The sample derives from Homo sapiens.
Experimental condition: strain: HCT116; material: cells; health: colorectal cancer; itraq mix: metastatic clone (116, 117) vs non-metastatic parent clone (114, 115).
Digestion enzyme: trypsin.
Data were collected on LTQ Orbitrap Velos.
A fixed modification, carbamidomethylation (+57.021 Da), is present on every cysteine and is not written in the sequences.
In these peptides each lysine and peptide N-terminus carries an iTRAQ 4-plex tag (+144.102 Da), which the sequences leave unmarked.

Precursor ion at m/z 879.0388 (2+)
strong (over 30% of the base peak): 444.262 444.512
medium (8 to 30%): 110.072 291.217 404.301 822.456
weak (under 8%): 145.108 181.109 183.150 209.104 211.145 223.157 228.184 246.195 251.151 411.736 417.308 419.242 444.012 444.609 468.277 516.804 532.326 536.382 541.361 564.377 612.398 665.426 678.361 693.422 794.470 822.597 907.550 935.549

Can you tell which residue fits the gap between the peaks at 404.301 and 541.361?
The residue matching the gap of 137.060 is histidine (H), residue mass 137.059.

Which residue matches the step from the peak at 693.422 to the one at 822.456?
Gap 129.034: glutamate (E), residue mass 129.043.

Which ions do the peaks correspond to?
y1 +K	291.217
y2 +I	404.301
y3 +H	541.361
y4 +A	612.398
b1 +K	417.308
b2 +F	564.377
b3 +E	693.422
b4 +E	822.456
b5 +I	935.549
b5++	468.277
b6++ +P	516.804
a2	536.382
a3	665.426
a4	794.470
a5	907.550
internal-PIAH	419.242
internal-PIAHI	532.326
immonium H	110.072
cleaved tag	145.108

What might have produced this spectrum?
- KFEEIPIAHIK (99%)

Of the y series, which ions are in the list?
y1, y2, y3 and y4.

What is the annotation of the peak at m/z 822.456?
The ion b4 accounts for m/z 822.456: the first 4 residues (KFEE), charge 1+.

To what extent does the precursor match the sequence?
From the calculated m/z, 879.0379, an error of +1.0 ppm follows.

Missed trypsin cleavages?
1, on the C-terminal side of K1.